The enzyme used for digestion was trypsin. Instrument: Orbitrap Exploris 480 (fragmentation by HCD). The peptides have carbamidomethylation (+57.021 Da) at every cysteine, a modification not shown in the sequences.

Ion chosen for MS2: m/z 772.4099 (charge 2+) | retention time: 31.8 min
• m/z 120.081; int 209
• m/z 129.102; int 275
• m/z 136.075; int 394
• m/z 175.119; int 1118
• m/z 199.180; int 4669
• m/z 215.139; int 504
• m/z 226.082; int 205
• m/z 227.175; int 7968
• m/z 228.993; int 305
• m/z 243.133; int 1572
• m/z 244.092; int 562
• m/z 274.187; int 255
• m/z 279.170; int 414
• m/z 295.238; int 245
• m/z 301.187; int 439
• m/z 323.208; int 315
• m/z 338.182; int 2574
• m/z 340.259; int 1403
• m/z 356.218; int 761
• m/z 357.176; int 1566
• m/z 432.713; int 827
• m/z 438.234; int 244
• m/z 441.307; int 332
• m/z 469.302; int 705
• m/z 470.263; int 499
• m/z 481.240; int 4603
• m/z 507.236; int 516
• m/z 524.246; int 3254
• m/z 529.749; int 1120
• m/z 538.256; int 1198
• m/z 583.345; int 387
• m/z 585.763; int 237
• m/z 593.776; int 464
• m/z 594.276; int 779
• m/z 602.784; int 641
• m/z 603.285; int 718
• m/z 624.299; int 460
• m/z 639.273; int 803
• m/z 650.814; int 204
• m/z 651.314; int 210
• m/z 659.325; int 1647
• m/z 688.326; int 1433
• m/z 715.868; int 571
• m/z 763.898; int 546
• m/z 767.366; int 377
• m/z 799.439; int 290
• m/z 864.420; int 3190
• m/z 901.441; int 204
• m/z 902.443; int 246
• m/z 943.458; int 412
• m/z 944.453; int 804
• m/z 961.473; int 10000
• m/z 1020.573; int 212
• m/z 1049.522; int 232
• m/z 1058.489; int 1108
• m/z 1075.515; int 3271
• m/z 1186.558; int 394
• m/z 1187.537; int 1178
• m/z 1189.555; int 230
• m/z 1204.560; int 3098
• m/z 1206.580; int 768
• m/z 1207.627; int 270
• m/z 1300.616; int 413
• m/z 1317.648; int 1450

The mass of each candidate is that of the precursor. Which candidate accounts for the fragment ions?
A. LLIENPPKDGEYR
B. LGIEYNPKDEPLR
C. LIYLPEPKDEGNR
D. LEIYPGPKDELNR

A, namely LLIENPPKDGEYR.

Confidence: confident, 99%
Identified fragments:
136.08 → immonium Y
175.12 → y1
199.18 → a2
215.14 → internal IE-CO
226.08 → internal EN-H2O
227.18 → b2
243.13 → internal IE
244.09 → internal EN
323.21 → internal PPK
338.18 → y2
340.26 → b3
356.22 → internal LIE
357.18 → internal IEN
432.71 → y7 2+
438.23 → internal PPKD
441.31 → a4
469.30 → b4
470.26 → internal LIEN
481.24 → y8 2+
524.25 → y4
529.75 → y9-NH3 2+
538.26 → y9 2+
583.35 → b5
593.78 → y10-H2O 2+
602.78 → y10 2+
603.29 → y10 2+ isotope
624.30 → internal PPKDGE
639.27 → y5
650.81 → y11-NH3 2+
651.31 → y11-NH3 2+ isotope
659.33 → y11 2+
715.87 → y12 2+
763.90 → precursor-NH3 2+
767.37 → y6
864.42 → y7
943.46 → y8-H2O
944.45 → y8-NH3
961.47 → y8
1020.57 → b9
1058.49 → y9-NH3
1075.52 → y9
1186.56 → y10-H2O
1187.54 → y10-NH3
1204.56 → y10
1300.62 → y11-NH3
1317.65 → y11